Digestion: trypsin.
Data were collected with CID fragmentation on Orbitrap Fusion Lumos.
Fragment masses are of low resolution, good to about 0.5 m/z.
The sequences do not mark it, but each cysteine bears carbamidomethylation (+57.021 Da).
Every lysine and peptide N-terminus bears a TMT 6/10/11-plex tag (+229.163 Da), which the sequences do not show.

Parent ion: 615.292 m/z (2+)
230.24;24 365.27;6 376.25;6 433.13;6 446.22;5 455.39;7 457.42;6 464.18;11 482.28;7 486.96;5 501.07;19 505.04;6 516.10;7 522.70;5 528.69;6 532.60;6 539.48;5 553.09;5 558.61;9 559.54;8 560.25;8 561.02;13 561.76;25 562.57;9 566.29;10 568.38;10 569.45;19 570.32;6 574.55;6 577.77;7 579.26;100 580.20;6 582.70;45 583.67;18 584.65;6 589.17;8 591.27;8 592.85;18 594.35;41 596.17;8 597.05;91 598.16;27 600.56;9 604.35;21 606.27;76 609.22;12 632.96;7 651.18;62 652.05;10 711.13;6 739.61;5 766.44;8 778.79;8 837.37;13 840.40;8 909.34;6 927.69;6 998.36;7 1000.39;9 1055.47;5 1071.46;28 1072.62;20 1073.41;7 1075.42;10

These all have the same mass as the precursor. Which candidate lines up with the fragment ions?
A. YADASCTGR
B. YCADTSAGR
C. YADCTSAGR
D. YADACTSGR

C (YADCTSAGR).

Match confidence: near certain
Fragment matches: 365.27 (a1), 446.22 (b2-18), 464.18 (b2), 579.26 (b3), 580.20 (b3 iso1), 606.27 (precursor-18^2), 651.18 (y6), 652.05 (y6 iso1), 766.44 (y7), 837.37 (y8), 840.40 (b5), 909.34 (b6-18), 998.36 (b7), 1055.47 (b8)